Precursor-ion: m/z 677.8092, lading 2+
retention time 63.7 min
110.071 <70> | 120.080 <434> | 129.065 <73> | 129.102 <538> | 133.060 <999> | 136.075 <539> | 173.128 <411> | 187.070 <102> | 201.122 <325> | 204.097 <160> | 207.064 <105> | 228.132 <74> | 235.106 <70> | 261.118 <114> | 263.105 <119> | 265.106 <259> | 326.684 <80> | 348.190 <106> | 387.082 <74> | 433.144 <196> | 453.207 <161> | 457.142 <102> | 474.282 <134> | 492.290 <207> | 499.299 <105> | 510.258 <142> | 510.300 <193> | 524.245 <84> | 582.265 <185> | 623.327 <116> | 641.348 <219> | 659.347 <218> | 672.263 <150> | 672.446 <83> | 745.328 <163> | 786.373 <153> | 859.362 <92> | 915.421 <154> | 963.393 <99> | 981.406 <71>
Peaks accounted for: 120.080 -> imm. F, 133.060 -> y1+, 173.128 -> a2+, 187.070 -> y2-NH3+, 201.122 -> b2+, 204.097 -> y2+, 261.118 -> y3+, 348.190 -> b3+, 963.393 -> b9-H2O+, 981.406 -> b9+
Call: SLFSSEESNLGAN (prob. 99%)
Modified residues: none
Matched intensity: 37%
Cleavages seen: 6 of 12
Neutral mass: 1353.604 Da

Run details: Derived from Homo sapiens. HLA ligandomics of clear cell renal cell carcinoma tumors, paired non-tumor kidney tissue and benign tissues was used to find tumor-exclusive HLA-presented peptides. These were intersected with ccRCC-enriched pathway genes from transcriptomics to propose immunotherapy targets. Conditions of this sample: material: tumor tissue; clinical group: clear cell renal cell carcinoma; extract: HLA class II peptides (Tü39 and L243 immunoprecipitation). No enzymatic digestion preceded the measurement of these peptides. These are HCD spectra acquired on LTQ Orbitrap.